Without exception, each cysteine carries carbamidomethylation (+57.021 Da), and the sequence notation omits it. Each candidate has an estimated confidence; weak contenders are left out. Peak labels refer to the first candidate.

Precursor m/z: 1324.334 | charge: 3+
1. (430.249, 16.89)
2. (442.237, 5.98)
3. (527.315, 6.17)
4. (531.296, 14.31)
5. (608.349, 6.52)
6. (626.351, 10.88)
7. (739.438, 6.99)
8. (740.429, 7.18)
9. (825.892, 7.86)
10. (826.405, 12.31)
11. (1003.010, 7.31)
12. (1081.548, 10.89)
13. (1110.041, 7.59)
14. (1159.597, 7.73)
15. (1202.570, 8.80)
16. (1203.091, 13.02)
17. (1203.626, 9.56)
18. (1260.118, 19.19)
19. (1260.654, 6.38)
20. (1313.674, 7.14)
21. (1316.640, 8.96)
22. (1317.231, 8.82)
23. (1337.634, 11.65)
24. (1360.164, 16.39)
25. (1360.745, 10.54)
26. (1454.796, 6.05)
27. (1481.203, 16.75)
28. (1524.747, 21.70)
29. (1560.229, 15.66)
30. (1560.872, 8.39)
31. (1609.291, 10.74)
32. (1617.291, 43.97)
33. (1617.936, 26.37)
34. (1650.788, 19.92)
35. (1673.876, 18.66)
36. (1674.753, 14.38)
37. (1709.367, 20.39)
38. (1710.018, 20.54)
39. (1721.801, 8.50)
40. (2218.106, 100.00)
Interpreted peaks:
| m/z | ion |
|---|---|
| 430.249 | y4 |
| 442.237 | b5 |
| 531.296 | y5 |
| 608.349 | b7-H2O |
| 626.351 | b7 |
| 739.438 | b8 |
| 825.892 | y16 2+ |
| 1003.010 | y20 2+ |
| 1337.634 | y13 |
| 1650.788 | y16 |
| 1721.801 | y17 |
| 2218.106 | y22 |
Shortlist:
1. ISSGPIALNASNQSLNSVGRPVSAPSEGTNNSAYVTPSAR, probability 0.60
2. none of these, probability 0.40

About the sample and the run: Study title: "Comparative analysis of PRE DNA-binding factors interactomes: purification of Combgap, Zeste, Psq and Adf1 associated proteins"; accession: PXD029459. The sample analysed here came from Drosophila melanogaster. Sample details: strain: S2 cells; material: nuclear extract; extract: immunoprecipitation eluate. Cleavage enzyme: trypsin. MS instrument: Orbitrap Fusion Lumos.